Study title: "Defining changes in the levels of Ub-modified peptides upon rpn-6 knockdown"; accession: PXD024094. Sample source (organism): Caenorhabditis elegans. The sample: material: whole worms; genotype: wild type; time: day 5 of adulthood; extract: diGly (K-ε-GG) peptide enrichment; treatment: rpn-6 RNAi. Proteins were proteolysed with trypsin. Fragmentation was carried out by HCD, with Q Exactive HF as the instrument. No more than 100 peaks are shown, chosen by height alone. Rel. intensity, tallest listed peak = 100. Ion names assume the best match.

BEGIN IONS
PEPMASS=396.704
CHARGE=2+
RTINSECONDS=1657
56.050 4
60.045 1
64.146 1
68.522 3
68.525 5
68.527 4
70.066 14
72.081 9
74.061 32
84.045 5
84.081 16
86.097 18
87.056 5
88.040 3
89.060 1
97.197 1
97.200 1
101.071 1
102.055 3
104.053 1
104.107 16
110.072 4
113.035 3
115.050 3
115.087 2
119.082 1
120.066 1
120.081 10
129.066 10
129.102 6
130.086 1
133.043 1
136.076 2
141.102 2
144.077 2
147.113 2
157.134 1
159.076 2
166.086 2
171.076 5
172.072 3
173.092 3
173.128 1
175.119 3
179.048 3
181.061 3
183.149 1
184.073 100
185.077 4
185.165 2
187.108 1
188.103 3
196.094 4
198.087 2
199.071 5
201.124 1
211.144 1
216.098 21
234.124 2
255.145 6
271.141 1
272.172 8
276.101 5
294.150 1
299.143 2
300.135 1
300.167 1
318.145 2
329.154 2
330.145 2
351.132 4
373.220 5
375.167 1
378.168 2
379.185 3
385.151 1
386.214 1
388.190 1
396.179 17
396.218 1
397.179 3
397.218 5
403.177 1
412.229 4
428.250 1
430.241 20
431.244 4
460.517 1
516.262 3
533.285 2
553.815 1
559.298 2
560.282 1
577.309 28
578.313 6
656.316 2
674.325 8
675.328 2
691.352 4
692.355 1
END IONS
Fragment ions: 70.066 immonium P, 74.061 a1, 87.056 immonium N, 120.081 immonium F, 175.119 y1, 188.103 a2, 198.087 b2-H2O, 199.071 b2-NH3, 216.098 b2, 255.145 y2-NH3, 272.172 y2, 373.220 y3, 388.190 parent-NH3++, 412.229 y4-H2O, 430.241 y4, 431.244 y4 M+1, 559.298 y5-H2O, 560.282 y5-NH3, 577.309 y5, 578.313 y5 M+1, 674.325 y6-NH3, 675.328 y6-NH3 M+1, 691.352 y6, 692.355 y6 M+1
Match: TNFGTPR
Reliability: 0.99
Other contenders: none in contention
Modified residues: none | Intensity explained: 37% | Bonds covered: 6 of 6 | Source protein: Protein unc-87 (unc-87, P37806) | Location: 253-259 | Taxon: Caenorhabditis elegans | Neutral mass: 791.393 Da | Specificity: one end was not made by the enzyme